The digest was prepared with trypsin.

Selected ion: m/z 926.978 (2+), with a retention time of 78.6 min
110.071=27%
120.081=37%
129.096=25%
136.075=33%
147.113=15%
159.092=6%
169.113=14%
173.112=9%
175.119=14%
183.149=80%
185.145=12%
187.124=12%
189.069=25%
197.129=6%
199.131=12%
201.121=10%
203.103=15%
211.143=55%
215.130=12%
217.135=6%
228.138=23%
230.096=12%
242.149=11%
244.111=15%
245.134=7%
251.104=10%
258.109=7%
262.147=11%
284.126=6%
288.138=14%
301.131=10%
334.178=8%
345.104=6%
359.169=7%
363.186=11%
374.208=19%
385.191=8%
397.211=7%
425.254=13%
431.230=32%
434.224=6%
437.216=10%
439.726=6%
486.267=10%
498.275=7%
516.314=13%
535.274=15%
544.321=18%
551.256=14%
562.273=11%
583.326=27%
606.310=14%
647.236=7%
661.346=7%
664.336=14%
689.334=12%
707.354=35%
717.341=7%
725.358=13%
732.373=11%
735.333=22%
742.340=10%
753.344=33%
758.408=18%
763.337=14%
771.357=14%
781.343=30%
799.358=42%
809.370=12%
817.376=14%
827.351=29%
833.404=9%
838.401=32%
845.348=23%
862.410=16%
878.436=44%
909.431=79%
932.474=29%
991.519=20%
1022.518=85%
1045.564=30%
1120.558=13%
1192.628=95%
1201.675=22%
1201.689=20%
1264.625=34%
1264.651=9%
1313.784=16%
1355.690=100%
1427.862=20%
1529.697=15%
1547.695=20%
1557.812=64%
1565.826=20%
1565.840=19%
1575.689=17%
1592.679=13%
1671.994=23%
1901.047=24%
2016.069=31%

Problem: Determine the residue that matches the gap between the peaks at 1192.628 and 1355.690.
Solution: A residue mass of 163.063, that of tyrosine (Y), matches the observed gap of 163.062.

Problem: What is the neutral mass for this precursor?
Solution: (m/z − 1.00728) × 2 = 1851.941 Da.

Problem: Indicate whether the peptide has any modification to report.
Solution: No, there is none to report.

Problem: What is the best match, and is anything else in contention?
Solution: MGVPIYGILAMTATATDK
ID confidence: 99%

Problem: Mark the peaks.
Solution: 147.11 = y1; 363.19 = y3; 434.22 = y4; 535.27 = y5; 606.31 = y6; 707.35 = y7; 838.40 = y8; 909.43 = y9; 1022.52 = y10; 1192.63 = y12; 1355.69 = y13; 1565.83 = y15; 189.07 = b2; 288.14 = b3; 385.19 = b4; 498.28 = b5; 334.18 = int. IYG; 374.21 = int. PIY; 431.23 = int. PIYG; 136.08 = immonium Y

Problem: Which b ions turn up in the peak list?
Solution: b2, b3, b4 and b5.

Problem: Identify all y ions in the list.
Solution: y1, y3, y4, y5, y6, y7, y8, y9, y10, y12, y13 and y15.

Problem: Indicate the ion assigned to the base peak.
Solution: mz=1355.690; ion=y13; description=the last 13 residues (YGILAMTATATDK), charge 1+